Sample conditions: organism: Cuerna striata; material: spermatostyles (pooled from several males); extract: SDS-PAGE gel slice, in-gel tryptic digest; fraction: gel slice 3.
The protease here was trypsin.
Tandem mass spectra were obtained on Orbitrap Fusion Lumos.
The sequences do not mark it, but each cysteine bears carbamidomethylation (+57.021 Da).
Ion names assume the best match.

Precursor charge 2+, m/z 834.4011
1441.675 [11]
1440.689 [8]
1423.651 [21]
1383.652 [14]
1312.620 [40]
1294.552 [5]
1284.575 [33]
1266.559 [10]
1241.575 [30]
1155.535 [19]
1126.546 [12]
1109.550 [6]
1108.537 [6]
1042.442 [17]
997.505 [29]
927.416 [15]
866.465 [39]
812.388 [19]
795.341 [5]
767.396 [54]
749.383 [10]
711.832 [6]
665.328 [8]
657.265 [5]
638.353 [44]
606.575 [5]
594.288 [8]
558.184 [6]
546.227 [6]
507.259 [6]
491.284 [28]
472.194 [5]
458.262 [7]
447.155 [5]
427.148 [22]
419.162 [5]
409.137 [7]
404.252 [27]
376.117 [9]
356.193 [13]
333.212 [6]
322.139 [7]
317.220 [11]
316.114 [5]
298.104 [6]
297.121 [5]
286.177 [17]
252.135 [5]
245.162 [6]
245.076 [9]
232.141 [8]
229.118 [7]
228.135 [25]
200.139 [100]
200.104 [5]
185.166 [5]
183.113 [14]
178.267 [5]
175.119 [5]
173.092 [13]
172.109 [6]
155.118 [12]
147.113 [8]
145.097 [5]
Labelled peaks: y1 at 147.11 | internal-QA-CO at 172.11 | internal-QA at 200.10 | a2 at 200.14 | b2 at 228.14 | internal-VE at 229.12 | internal-DE at 245.08 | internal-ADE-H2O at 298.10 | internal-ADE at 316.11 | y3 at 317.22 | internal-FSS at 322.14 | b3 at 356.19 | internal-DEM at 376.12 | y4 at 404.25 | internal-ADEM at 447.16 | y5 at 491.28 | y6 at 638.35 | y13-H2O++ at 711.83 | y7-H2O at 749.38 | y7 at 767.40 | y8 at 866.47 | y9 at 997.51 | y10-H2O at 1108.54 | y10-H2O isotope at 1109.55 | y10 at 1126.55 | y11 at 1241.58 | y12 at 1312.62 | y13-NH3 at 1423.65
Putative IDs:
* NIQADEMVEFSSGLK (high, 99%)
PTMs: none; Monoisotopic mass: 1666.7872 Da; Cleavages seen: 12 of 14; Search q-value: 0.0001; Neutral mass: 1666.788 Da